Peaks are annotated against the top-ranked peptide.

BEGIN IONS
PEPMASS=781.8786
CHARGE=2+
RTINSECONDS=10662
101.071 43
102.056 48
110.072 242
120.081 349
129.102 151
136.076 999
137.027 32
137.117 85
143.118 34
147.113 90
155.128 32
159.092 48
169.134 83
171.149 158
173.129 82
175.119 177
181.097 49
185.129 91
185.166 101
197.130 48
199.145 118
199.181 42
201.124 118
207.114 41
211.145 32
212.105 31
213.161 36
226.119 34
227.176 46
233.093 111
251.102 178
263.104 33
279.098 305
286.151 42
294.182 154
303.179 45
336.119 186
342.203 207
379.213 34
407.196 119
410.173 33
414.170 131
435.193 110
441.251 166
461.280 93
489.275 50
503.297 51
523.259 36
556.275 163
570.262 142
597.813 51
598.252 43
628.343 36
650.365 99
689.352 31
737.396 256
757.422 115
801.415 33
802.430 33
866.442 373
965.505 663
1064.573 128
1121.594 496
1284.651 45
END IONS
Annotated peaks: Imm-Q (101.071) | Imm-E (102.056) | Imm-F (120.081) | Imm-Y (136.076) | internal-VV-CO (171.149) | internal-TV-CO (173.129) | y1 (175.119) | internal-VV (199.145) | internal-TV (201.124) | a2 (251.102) | b2 (279.098) | y2-NH3 (286.151) | y2 (303.179) | internal-N[Deamidated]YG (336.119) | a3 (414.170) | y4 (503.297) | b5 (598.252) | y5 (650.365) | y6 (737.396) | y7 (866.442) | y8 (965.505) | y9 (1064.573) | y10 (1121.594) | y11 (1284.651)
Interpretation: YN[Deamidated]YGVVESFTVQR [near certain, 99%]
Formula: C71H103N17O23
Theoretical neutral mass: 1561.7413 Da
Error: +0.9 ppm
Matched intensity: 62%
Cleavages seen: 10 of 12
Source protein: HLA class II histocompatibility antigen, DR beta 4 chain (HLA-DRB4, P13762)
Position in protein: 110-122
Order not shown by the fragments: Y1-N2, T10-V11

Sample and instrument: The sample analysed here came from Homo sapiens. Recorded for this sample: material: formalin-fixed paraffin-embedded tumor tissue; clinical group: diffuse large B-cell lymphoma; mixed: patient tumor and super-SILAC cell line standard; extract: tryptic peptides, strong anion exchange fractionation. Enzyme: trypsin. Fragmentation by HCD.